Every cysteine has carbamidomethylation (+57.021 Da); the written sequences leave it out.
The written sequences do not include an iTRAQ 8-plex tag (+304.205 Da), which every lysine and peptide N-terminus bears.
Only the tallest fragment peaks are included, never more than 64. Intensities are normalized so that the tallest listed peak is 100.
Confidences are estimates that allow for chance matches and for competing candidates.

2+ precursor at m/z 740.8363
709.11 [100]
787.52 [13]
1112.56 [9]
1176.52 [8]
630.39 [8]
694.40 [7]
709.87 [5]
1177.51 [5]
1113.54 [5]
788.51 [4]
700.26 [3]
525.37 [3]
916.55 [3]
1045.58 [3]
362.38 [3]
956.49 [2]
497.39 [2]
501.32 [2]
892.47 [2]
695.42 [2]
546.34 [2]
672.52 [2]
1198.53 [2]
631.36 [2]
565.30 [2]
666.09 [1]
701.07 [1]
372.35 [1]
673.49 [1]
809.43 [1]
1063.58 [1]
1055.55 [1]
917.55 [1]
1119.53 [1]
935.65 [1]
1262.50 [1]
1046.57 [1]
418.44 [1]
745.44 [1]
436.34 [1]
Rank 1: GYFDEEM(ox)NR
Confidence: 90%
Modifications: oxidation on M7 | Elemental formula: C56[13C]7H93N16[15N]O22S | Calculated mass: 1479.6607 Da
Annotated peaks: b4 = 787.52, y5 = 694.40, b4 M+1 = 788.51, b2 = 525.37, b5 = 916.55, b6 = 1045.58, b1 = 362.38, y7 = 956.49, a2 = 497.39, y5 M+1 = 695.42, b5 M+1 = 917.55, b6 M+1 = 1046.57, y3 = 436.34

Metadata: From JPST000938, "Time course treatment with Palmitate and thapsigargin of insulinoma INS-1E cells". The sample was prepared from Rattus rattus. Sample conditions: material: INS-1E insulinoma cells; strain: INS-1E. The peptides come from proteins digested with trypsin. Instrument used: LTQ Orbitrap Velos. Fragmentation used: CID. Fragment tolerance: 0.5 m/z.